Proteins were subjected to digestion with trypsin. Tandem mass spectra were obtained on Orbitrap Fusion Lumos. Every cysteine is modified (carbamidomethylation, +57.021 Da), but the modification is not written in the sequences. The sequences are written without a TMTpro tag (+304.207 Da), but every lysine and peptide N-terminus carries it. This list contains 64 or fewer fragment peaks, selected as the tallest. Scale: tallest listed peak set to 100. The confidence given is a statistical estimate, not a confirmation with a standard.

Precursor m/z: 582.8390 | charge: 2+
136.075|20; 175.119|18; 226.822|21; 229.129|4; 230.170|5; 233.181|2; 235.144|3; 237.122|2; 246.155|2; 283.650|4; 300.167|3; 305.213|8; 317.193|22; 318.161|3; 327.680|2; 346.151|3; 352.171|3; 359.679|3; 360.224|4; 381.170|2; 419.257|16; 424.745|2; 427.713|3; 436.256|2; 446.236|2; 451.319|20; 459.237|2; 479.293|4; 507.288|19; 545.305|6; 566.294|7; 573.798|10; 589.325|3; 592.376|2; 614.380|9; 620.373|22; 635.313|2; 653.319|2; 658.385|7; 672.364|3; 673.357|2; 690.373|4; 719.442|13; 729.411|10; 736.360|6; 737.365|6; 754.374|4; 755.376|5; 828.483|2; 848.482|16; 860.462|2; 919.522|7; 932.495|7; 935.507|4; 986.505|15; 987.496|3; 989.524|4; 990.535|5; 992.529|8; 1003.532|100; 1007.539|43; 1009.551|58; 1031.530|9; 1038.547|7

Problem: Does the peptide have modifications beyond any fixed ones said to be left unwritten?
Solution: Yes, it carries oxidation on W1.

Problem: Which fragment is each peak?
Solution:
ion	m/z
y1	175.119
y2-NH3	229.129
y2	246.155
y3-NH3	300.167
intact tag	305.213
y3	317.193
y4	446.236
a1	479.293
b1	507.288
y5	545.305
a2	592.376
b2	620.373
y6	658.385
b3	719.442
b4	848.482
b5	919.522

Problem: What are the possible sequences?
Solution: W(ox)IVEAAR [90%]

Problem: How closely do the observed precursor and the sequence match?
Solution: The computed m/z is 582.8385; the error is therefore +0.9 ppm.

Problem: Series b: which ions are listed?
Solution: b1, b2, b3, b4 and b5.

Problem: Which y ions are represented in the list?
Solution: y1, y2, y3, y4, y5 and y6.